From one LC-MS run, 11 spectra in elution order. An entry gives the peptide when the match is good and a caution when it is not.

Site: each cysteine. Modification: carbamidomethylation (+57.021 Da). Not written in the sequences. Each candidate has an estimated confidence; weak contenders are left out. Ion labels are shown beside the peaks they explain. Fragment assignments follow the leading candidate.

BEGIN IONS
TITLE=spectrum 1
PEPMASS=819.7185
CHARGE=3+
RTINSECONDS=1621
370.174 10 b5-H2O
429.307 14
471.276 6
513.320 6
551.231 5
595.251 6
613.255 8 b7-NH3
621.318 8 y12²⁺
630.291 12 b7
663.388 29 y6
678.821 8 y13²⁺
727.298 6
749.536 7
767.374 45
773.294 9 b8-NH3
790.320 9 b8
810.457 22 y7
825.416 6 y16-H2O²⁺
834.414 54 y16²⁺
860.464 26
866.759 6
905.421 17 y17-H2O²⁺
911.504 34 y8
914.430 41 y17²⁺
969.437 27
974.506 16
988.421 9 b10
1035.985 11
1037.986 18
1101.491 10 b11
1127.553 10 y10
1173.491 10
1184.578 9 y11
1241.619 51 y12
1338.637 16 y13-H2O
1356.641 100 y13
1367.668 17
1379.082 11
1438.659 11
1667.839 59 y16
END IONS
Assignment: GTGTANQCPTIDGGSETFSFKPGK [90%]
Modifications: only the fixed ones
Chemical formula: C104H161N29O38S
Measured neutral mass: 2456.134 Da

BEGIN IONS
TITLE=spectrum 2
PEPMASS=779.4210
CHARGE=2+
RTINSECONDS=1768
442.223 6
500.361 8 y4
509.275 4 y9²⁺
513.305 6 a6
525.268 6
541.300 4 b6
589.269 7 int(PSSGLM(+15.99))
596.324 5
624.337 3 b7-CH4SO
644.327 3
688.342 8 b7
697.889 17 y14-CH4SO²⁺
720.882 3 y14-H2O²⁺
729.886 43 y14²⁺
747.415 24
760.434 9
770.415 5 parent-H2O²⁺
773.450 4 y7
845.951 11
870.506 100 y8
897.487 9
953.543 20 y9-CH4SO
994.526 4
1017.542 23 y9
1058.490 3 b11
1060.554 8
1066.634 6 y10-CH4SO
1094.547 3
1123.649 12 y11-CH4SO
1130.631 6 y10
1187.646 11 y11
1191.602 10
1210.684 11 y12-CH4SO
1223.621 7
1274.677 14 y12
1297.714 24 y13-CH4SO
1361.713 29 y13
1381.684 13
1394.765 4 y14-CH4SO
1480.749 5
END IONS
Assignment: VPSSGLM(+15.99)PASDVLIR [99%]
Modifications: oxidation on M7
Chemical formula: C67H116N18O22S
Measured neutral mass: 1556.827 Da

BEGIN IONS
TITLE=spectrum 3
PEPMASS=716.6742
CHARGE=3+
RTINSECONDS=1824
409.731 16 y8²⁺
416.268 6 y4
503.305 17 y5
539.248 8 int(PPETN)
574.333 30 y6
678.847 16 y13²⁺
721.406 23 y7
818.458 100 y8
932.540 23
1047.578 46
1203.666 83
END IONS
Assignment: AAYEENGGPPETNPFASGAIR [90%]
Modifications: none
Chemical formula: C93H138N26O33
Measured neutral mass: 2147.001 Da

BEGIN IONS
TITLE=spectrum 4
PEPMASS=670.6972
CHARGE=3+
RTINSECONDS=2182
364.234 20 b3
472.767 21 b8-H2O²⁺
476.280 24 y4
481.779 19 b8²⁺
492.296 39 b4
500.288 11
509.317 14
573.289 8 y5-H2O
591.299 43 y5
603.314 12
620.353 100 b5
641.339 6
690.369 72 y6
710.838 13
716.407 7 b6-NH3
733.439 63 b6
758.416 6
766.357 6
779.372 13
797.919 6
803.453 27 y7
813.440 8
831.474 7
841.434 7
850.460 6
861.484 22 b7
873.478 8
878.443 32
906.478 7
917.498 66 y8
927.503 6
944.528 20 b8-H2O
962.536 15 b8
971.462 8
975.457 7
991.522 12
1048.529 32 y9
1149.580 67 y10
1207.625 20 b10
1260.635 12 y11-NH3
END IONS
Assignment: HILQQLQTMNIVDLDTK [99%]
Modifications: none
Chemical formula: C87H148N24O28S
Measured neutral mass: 2009.070 Da

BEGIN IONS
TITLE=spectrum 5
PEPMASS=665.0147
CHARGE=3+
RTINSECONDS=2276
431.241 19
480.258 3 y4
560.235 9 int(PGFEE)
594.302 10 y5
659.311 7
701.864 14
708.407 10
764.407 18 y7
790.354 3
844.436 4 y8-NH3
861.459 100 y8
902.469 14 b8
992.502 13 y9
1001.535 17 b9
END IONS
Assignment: TKIPGFEEVMPGLNFGTR [90%]
Modifications: none
Chemical formula: C90H141N23O26S
Measured neutral mass: 1992.022 Da

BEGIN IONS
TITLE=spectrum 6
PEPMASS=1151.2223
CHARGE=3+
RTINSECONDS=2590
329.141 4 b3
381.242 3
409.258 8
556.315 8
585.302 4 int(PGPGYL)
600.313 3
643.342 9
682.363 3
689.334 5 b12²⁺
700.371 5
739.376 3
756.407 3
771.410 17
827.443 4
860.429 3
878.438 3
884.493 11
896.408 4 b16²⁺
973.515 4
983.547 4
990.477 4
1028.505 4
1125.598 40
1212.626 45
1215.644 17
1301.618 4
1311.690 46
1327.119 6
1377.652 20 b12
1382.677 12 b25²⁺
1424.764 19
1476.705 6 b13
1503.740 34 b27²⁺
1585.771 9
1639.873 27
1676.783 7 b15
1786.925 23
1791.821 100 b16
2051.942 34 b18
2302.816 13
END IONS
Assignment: VNDLGFDRPEAYVEADPYKPGPGYLLEYYT [90%]
Modifications: none
Chemical formula: C161H227N35O50
Measured neutral mass: 3450.645 Da

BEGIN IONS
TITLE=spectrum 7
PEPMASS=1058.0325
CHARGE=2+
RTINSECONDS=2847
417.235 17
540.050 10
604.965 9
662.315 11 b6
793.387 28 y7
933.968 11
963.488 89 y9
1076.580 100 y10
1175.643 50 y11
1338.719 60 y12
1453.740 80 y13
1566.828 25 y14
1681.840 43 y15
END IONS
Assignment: YGNVDLDYVLGIGGFDLER [90%]
Modifications: none
Chemical formula: C96H143N23O31
Measured neutral mass: 2114.050 Da

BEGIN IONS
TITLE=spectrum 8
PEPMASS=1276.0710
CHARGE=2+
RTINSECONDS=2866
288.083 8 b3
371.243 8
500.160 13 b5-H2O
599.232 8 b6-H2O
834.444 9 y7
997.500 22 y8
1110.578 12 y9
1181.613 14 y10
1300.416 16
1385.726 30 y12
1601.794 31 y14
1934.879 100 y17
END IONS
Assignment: DDGETVGM(+15.99)ESEGFAIYDSLMQLK [90%]
Modifications: oxidation on M8
Chemical formula: C108H167N25O42S2
Measured neutral mass: 2550.127 Da

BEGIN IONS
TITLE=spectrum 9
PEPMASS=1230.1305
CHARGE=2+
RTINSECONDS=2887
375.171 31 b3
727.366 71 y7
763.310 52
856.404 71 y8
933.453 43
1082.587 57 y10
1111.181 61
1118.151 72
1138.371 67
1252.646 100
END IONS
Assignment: YPNTGTEALLM(+15.99)GILIEGTSFTSK [60%]
Measured neutral mass: 2458.246 Da

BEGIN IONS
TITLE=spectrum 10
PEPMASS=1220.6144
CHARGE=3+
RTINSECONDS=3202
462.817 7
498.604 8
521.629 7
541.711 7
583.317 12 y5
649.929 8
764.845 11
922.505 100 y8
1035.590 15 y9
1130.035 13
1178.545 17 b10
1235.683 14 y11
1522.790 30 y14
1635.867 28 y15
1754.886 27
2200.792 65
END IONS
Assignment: DRYM(+15.99)SPIEAVEYGLIDGVIDGDSIIPLEPVPDR [60%]
Measured neutral mass: 3658.821 Da

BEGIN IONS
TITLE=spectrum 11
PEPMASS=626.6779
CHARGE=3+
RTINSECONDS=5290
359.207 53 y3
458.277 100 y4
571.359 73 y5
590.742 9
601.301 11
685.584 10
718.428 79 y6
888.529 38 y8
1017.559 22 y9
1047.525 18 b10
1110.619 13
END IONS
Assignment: LFFGGPLEEGLFLVSPR [90%]
Modifications: none
Chemical formula: C91H136N20O23
Measured neutral mass: 1877.012 Da

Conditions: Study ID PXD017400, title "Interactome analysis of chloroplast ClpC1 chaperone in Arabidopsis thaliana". Sampled organism(s): Arabidopsis thaliana. Strep-Tactin XT affinity purification, SDS-PAGE, 6 gel slices per lane, in-gel trypsin digestion, nanoLC C18 100 min gradient, Q Exactive data-dependent MS/MS. The sample: material: rosette leaf, StrepTactin affinity eluate. For digestion, trypsin was used. The mass spectrometer used for acquisition was Q Exactive.